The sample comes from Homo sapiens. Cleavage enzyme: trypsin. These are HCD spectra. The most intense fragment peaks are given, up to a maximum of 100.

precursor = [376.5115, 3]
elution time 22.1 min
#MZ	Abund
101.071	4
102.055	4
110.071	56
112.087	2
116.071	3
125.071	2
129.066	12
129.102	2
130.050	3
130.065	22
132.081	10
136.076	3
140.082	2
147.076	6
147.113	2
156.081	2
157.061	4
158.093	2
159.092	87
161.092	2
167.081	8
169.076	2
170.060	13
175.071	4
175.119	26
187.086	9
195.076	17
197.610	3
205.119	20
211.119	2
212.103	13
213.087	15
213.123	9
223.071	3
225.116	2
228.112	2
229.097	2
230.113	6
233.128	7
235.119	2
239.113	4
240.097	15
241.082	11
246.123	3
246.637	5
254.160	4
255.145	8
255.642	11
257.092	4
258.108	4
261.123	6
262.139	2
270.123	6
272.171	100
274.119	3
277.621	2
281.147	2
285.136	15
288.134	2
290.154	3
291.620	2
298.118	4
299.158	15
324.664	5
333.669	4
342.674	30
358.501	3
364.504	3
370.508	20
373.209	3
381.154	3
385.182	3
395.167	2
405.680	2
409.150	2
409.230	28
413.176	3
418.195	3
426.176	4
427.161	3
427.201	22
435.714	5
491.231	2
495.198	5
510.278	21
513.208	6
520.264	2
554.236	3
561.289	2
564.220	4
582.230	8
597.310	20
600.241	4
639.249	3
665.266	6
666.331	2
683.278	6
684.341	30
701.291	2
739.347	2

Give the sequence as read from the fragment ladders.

Neutral mass 1126.513 Da (precursor m/z 376.5115, 3+).

y-ion ladder, read starting at the C-terminus, from H2O plus a proton (19.018):
y1 175.119: +156.101 = R
y2 272.171: +97.052 = P
y3 409.230: +137.059 = H
y4 510.278: +101.048 = T
y5 597.310: +87.032 = S
y6 684.341: +87.031 = S
Intact peptide (MH+) less the final y ion: 443.18 = an unassigned stretch

So far the sequence reads <gap 443.18>SSTHPR, with masses in place of the unread parts.

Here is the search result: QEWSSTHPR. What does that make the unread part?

QEW weighs 443.180, for the gap of 443.18.
Peptide mass: 1126.516 Da (calculated).

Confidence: confident
Annotation: a1 at 101.071, E immonium at 102.055, H immonium at 110.071, R-NH3 immonium at 112.087, internal SS-CO at 147.076, internal SS-H2O at 157.061, y1-NH3 at 158.093, W immonium at 159.092, internal SS at 175.071, y1 at 175.119, y3++ at 205.119, internal TH-CO at 211.119, a2 at 230.113, internal HP at 235.119, internal TH at 239.113, b2-H2O at 240.097, b2-NH3 at 241.082, internal WS-CO at 246.123, y4-H2O++ at 246.637, y2-H2O at 254.160, y2-NH3 at 255.145, y4++ at 255.642, b2 at 258.108, y2 at 272.171, internal WS at 274.119, y5-H2O++ at 290.154, y5++ at 299.158, y6-H2O++ at 333.669, y6++ at 342.674, precursor-H2O+++ at 370.508, y3 at 409.230, internal SSTH at 413.176, b3-H2O at 426.176, b3-NH3 at 427.161, y7-NH3++ at 427.201, y7++ at 435.714, y8-H2O++ at 491.231, y4 at 510.278, b4-H2O at 513.208, y5 at 597.310, b5-H2O at 600.241, y6-H2O at 666.331, y6 at 684.341, b6-H2O at 701.291